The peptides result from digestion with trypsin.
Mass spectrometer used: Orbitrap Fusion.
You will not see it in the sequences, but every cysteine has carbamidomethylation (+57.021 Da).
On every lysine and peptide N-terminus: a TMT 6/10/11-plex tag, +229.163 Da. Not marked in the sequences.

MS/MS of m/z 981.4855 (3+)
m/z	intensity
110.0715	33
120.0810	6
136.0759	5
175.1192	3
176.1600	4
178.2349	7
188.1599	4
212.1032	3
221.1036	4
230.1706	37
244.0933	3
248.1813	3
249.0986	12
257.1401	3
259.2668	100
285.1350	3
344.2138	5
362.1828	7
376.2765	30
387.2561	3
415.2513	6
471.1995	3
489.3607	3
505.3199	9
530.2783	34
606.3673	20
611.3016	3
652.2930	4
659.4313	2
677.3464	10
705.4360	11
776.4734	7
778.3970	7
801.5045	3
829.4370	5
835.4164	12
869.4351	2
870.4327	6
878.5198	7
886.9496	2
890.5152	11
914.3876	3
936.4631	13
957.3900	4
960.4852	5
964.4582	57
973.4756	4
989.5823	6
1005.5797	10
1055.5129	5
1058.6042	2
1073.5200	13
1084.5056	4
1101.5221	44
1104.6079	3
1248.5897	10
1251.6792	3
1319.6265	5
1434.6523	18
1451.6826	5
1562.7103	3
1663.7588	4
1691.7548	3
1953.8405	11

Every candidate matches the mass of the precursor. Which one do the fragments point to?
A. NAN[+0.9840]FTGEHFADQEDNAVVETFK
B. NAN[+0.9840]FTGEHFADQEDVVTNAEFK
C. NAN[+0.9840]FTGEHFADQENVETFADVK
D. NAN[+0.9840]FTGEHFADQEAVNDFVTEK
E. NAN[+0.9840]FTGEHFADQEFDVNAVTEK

E = NAN[+0.9840]FTGEHFADQEFDVNAVTEK. Looking at matched b and y ions, we get 15 for A, 15 for B, 15 for C, 18 for D and 23 for E.

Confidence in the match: 0.90
Assignments: 964.4582 b7, 1101.5221 b8, 230.1706 intact tag, 530.2783 b3, 110.0715 immonium H, 376.2765 y1, 606.3673 y3, 1434.6523 b11, 1073.5200 a8, 936.4631 a7, 835.4164 b6, 705.4360 y4, 1953.8405 b15, 890.5152 y6, 1248.5897 b9, 677.3464 b4, 505.3199 y2, 776.4734 y5, 778.3970 b5, 120.0810 immonium F, 989.5823 y7, 415.2513 b2, 344.2138 b1, 1319.6265 b10, 1663.7588 a13, 1691.7548 b13, 257.1401 int. HF-CO, 1562.7103 b12, 1104.6079 y8, 387.2561 a2, 471.1995 int. GEHF, 285.1350 int. HF, 1251.6792 y9, 244.0933 int. DQ